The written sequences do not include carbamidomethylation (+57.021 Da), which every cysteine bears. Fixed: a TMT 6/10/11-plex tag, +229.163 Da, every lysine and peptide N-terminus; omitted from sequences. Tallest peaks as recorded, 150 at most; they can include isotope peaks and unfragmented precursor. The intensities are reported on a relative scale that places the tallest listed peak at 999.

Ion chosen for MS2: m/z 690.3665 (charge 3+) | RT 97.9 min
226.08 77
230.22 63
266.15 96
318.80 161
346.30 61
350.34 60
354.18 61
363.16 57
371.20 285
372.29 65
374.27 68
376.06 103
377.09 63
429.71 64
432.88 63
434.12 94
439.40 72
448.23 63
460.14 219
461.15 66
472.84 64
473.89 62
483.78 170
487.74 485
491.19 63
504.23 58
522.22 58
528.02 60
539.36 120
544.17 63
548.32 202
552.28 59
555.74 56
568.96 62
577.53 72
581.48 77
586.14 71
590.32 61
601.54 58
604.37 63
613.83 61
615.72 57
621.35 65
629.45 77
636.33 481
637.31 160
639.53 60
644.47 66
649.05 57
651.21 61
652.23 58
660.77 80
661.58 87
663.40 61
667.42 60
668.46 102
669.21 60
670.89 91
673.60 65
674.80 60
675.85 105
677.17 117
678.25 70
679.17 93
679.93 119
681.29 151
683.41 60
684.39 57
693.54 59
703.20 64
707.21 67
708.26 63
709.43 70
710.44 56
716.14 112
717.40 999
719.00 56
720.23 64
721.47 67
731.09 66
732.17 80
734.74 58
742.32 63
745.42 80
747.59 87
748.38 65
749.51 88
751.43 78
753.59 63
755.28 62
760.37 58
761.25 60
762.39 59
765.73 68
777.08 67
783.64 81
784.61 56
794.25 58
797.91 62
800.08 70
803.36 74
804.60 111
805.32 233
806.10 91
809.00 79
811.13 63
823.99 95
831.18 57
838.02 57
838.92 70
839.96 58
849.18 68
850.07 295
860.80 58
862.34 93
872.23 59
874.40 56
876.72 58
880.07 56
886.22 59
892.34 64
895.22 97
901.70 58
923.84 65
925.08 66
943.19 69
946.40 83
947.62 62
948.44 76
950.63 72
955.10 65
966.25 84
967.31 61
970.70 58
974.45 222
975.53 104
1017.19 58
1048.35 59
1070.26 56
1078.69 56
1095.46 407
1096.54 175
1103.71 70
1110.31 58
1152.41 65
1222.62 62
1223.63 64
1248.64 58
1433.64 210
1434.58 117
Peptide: SQSFSEAEPQLPPAPVR
Match probability: 0.99
Chemical formula: C89[13C]4H146N23[15N]O29
Precursor mass error: -0.7 ppm
Cleavages seen: 6 of 16
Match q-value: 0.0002
Organism: Homo sapiens
Interpreted peaks: 318.80 (y6++) | 371.20 (y3) | 372.29 (y3 isotope) | 483.78 (b7++) | 487.74 (y9++) | 504.23 (a3) | 539.36 (y5 or b8-H2O++) | 548.32 (b8++) | 552.28 (y10++) | 636.33 (y6) | 637.31 (y6 isotope) | 660.77 (b10++) | 679.17 (b4) | 717.40 (b11++) | 749.51 (y7) | 805.32 (b13-H2O++) | 850.07 (b14++) | 974.45 (y9) | 975.53 (y9 isotope) | 1095.46 (b8) | 1096.54 (b8 isotope) | 1433.64 (b11) | 1434.58 (b11 isotope)

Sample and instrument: The material is from Homo sapiens. The protease here was trypsin. Mass spectrometer Orbitrap Fusion, fragmentation CID. Fragment m/z values are accurate only to about 0.5.